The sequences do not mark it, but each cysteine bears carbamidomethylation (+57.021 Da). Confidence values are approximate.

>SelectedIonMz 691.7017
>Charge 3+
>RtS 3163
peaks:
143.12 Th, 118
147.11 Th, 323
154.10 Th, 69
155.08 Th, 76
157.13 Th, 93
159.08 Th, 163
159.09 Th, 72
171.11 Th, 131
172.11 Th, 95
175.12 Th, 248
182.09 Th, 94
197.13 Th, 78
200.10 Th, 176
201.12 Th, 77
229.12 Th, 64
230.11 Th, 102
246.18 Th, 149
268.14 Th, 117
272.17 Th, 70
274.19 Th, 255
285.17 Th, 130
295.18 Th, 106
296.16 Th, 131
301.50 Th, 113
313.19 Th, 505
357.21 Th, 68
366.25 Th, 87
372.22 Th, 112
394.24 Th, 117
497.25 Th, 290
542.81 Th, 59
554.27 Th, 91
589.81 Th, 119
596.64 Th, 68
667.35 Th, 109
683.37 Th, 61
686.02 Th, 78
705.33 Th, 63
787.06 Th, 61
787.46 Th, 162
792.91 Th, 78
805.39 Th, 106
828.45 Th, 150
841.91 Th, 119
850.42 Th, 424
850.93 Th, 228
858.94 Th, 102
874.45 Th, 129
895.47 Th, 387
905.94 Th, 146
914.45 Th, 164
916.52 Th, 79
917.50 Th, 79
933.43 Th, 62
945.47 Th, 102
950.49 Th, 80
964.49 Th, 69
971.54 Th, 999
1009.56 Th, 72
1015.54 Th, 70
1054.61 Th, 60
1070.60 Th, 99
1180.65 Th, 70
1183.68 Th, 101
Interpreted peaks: 147.11 is y1 | 246.18 is y2 | 268.14 is b2-NH3 | 285.17 is b2 | 357.21 is y3-NH3 | 497.25 is b4 | 554.27 is b5 | 589.81 is y10 2+ | 667.35 is b6 | 686.02 is precursor-NH3 3+ | 792.91 is b14 2+ | 841.91 is b15-NH3 2+ | 850.42 is b15 2+ | 895.47 is b8 | 905.94 is b16-NH3 2+ | 914.45 is b16 2+ | 964.49 is y17-NH3 2+
Putative peptide: QRPDGLLDFLGRTDDQVK, fairly confident
PTMs: none | Molecular formula: C89H145N27O30 | Calculated monoisotopic mass: 2072.0651 Da | Precursor error: +8.8 ppm | Protein match: Amino acid adenylation domain-containing protein (OGH68_30815, A0ABY6IFC3) | Residues: 3037-3054 | Precursor neutral mass: 2072.083 Da | Stretches of unproven order: Q1-R2, P3-D4, L7-D8, F9-D14

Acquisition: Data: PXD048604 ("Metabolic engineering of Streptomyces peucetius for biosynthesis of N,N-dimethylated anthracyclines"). The sample was prepared from Streptomyces peucetius subsp. caesius. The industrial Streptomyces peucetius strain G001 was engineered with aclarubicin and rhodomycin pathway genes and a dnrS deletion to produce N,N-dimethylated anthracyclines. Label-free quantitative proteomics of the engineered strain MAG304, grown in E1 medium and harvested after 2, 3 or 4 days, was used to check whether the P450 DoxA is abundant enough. The peptides result from digestion with trypsin. Fragment spectra were generated by HCD and measured on Q Exactive HF.